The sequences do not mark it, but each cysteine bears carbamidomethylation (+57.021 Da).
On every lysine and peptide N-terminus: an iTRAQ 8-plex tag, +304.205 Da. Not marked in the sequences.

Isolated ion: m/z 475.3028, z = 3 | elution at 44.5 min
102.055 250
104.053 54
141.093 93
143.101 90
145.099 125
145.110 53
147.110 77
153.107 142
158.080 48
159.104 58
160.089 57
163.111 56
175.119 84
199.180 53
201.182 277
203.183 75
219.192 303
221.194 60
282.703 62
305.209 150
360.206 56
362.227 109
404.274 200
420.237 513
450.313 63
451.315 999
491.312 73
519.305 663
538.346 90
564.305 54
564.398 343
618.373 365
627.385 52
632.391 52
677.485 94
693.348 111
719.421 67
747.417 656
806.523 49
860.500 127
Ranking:
* DVVELLK, probability 0.99
PTMs: only the fixed ones
Elemental formula: C51[13C]14H114N14[15N]2O18
Calculated monoisotopic mass: 1422.8907 Da
Error: -2.9 ppm
Share of listed intensity explained: 64%
Cleavages seen: 6 of 6
Neutral mass: 1422.887 Da
What each peak is: 102.06 -> immonium E, 282.70 -> y2^2, 305.21 -> tag ion, 420.24 -> b1, 451.32 -> y1, 491.31 -> a2, 519.31 -> b2, 564.40 -> y2, 618.37 -> b3, 677.49 -> y3, 719.42 -> a4, 747.42 -> b4, 806.52 -> y4, 860.50 -> b5

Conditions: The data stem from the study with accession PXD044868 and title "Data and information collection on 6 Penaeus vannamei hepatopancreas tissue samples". Sample organism: Penaeus vannamei. Conditions of this sample: material: hepatopancreas; treatment: white spot syndrome virus infection; time: 12 h post infection. The enzyme used for digestion was trypsin. The measurements were made on Q Exactive HF.